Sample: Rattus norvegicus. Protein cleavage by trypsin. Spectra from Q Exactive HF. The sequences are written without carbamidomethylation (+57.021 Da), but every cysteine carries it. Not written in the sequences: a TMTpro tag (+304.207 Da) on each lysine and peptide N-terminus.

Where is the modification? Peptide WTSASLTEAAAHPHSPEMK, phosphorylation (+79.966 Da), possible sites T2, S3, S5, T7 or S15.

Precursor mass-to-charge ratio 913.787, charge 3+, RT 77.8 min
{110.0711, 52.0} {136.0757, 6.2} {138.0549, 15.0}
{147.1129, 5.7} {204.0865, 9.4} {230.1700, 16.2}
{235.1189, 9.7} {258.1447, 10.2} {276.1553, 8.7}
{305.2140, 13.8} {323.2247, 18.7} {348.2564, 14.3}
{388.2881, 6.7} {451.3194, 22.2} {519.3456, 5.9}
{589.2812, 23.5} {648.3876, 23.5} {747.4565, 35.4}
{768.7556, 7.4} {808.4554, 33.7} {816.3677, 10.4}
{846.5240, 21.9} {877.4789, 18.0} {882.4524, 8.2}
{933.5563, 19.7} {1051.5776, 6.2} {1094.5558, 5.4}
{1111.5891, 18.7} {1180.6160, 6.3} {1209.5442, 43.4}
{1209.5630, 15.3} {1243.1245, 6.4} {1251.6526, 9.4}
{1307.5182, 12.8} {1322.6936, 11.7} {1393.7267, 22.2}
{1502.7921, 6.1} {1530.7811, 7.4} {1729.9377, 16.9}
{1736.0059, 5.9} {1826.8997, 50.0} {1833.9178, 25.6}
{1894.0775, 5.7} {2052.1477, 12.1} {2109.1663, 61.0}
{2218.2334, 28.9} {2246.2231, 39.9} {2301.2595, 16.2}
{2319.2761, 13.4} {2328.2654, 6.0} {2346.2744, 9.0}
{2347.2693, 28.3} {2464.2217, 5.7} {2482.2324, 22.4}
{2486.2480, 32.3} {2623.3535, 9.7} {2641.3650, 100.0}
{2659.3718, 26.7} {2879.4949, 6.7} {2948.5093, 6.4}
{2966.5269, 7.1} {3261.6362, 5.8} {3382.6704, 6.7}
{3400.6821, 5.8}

Putting the modification on S15 matches y7 at 1209.5630, b10 at 1322.6936 and b11 at 1393.7267; putting it on T7 does not. Supporting ion data: y7 at 1209.5630, b10 at 1322.6936 and b11 at 1393.7267. Fit: S15, not S5. When tested against y7 at 1209.5630, b10 at 1322.6936 and b11 at 1393.7267, the placement at S15 holds and the placement at S3 does not. Site: S15. Peptide: WTSASLTEAAAHPHS[Phospho]PEMK.

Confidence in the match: secure, 99%
Annotation:
- y1, 451.3194
- y4, 808.4554
- y7, 1209.5630
- b7, 1051.5776
- b8, 1180.6160
- b9, 1251.6526
- b10, 1322.6936
- b11, 1393.7267
- b12, 1530.7811
- y5-H3PO4, 877.4789
- y7-H3PO4, 1111.5891
- b15-H3PO4, 1833.9178
- a12, 1502.7921
- immonium H, 110.0711
- whole tag, 305.2140